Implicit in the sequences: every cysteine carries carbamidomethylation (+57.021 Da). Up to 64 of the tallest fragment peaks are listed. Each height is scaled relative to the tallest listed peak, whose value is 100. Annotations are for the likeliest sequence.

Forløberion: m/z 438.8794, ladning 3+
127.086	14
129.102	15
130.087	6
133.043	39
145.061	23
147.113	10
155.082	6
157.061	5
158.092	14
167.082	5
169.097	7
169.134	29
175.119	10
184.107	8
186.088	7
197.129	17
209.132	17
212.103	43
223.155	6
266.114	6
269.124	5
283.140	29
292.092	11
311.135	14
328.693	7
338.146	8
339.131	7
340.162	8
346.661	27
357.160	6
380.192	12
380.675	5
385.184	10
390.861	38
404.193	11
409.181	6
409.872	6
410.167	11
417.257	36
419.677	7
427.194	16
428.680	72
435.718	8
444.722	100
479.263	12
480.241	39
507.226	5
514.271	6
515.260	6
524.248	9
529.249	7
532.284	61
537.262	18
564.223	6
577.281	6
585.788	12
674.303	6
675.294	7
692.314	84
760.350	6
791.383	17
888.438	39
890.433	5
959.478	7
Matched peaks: 147.113 is y1 +K | 417.257 is y4 +GRG | 209.132 is y4 2+ | 532.284 is y5 +N(+0.98) | 692.314 is y6 +C | 346.661 is y6 2+ | 791.383 is y7 +V | 888.438 is y8 +P | 444.722 is y8 2+ | 959.478 is y9 +A | 480.241 is y9 2+ | 537.262 is y10 2+ +N | 585.788 is y11 2+ +P | 390.861 is y11 3+ | 409.872 is y12 3+ +G | 145.061 is b2 +SG | 427.194 is b5 +PNA | 524.248 is b6 +P | 129.102 is y1-H2O | 130.087 is y1-NH3 | 515.260 is y5-NH3 | 675.294 is y6-NH3 | 577.281 is y11-NH3 2+ | 338.146 is b4-H2O | 339.131 is b4-NH3 | 409.181 is b5-H2O | 410.167 is b5-NH3 | 127.086 is int(GP-CO) | 155.082 is int(GP) | 158.092 is int(NA-CO) | 169.097 is int(AP) | 169.134 is int(PV-CO) | 184.107 is int(PN-CO) | 186.088 is int(NA) | 197.129 is int(PV) | 212.103 is int(PN) | 269.124 is int(GPN) | 283.140 is int(PNA) | 340.162 is int(GPNA) | 357.160 is int(PVC) | 380.192 is int(PNAP) | 479.263 is int(PNAPV) | 133.043 is imm. C(cam)
Peptide matches:
1. SGPNAPVCN(+0.98)GRGK (confidence 0.99)
Modified residues: deamidation on N9; Chemical formula: C52H87N19O19S; Monoisotopic mass: 1313.6146 Da; Precursor mass error: +1.3 ppm; Explained intensity: 80%; Protein match: Integrin beta subunit tail domain-containing protein (LOC127367762, A0A8C4GLZ1); Residues: 255-267; Taxon: Dicentrarchus labrax; Observed mass: 1313.616 Da

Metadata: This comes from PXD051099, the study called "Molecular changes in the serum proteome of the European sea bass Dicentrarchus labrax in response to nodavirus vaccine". Source organism: Dicentrarchus labrax. Conditions of this sample: material: blood serum. Proteolytic enzyme: trypsin. Acquisition was done on Orbitrap Exploris 480.